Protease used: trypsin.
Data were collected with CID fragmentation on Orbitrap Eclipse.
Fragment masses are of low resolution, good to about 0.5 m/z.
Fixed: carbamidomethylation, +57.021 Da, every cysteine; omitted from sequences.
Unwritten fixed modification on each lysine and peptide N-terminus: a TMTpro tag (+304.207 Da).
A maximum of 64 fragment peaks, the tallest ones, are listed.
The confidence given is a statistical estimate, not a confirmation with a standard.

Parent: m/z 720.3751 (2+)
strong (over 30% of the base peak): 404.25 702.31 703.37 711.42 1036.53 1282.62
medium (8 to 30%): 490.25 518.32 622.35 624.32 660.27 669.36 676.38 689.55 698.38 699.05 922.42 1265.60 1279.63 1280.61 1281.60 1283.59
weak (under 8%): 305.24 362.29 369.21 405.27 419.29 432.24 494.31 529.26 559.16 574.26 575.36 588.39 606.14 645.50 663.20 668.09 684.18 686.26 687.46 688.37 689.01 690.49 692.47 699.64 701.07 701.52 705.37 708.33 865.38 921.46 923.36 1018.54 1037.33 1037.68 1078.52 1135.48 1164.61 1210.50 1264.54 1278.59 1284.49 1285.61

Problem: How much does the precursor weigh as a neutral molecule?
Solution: 1438.736 Da, which is the difference m/z − 1.00728 multiplied by 2.

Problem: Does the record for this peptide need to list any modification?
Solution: The answer is no.

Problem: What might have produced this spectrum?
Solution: GGVGGSTTDGATR (confidence 99%)

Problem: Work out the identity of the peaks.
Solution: b9 (1036.53); y4 (404.25); p-H2O++ (711.42); a3 (490.25); y10 (922.42); b3 (518.32); b12 (1265.60); y12 (1078.52); b11 (1164.61); b2 (419.29); b4 (575.36); y10 isotope (923.36); b6-H2O (701.52); y9 (865.38); b1 (362.29); y4 isotope (405.27); b8 (921.46); b9-H2O (1018.54)

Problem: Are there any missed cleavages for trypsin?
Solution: Missed sites: 0.